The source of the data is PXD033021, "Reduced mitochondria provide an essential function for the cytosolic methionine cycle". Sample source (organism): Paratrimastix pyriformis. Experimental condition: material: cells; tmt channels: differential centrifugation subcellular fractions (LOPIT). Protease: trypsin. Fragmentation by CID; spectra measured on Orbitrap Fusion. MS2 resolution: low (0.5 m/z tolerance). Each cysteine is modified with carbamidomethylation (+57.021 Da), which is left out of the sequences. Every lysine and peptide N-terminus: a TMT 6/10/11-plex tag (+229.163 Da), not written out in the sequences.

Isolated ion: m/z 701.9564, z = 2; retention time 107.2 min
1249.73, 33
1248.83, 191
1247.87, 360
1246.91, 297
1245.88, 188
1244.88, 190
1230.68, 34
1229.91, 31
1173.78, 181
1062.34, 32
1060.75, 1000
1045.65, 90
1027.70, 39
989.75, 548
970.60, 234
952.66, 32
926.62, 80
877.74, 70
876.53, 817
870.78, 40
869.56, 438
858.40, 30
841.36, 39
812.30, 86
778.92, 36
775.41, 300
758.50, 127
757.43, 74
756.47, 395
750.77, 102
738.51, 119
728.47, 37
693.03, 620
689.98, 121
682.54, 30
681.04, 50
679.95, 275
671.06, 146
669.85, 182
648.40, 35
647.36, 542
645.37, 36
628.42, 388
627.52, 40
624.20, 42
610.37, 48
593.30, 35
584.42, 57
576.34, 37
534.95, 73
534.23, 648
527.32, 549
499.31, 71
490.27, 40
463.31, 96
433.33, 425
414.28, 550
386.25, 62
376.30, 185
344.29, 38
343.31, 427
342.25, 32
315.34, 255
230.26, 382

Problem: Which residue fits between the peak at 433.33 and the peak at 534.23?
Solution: gap=100.90; residue=threonine (T); residue mass=101.05

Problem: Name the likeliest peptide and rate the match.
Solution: IALTQLTGK
Probability correct: 99%
Alternatives: none in contention

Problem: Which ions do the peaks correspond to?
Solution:
1060.75	y8
876.53	y6
534.23	y3
693.03	p-H2O^2
414.28	b2
527.32	b3
989.75	y7
647.36	y4
869.56	b6
343.31	b1
433.33	y2
756.47	b5
628.42	b4
775.41	y5
315.34	a1 or y4-H2O^2
970.60	b7
376.30	y1
758.50	y5-NH3
738.51	b5-H2O
499.31	a3
386.25	a2
610.37	b4-H2O
1027.70	b8
728.47	a5
648.40	y4 13C
952.66	b7-H2O

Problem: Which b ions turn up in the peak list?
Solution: b1, b2, b3, b4, b5, b6, b7 and b8.

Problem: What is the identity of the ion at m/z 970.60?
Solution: At m/z 970.60 the ion is b7, which denotes the first 7 residues (IALTQLT), charge 1+.

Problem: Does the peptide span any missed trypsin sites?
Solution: No.

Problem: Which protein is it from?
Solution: Pyridoxamine 5'-phosphate oxidase-related FMN-binding (PAPYR_3113, A0ABQ8UMU6), residues 199 to 207.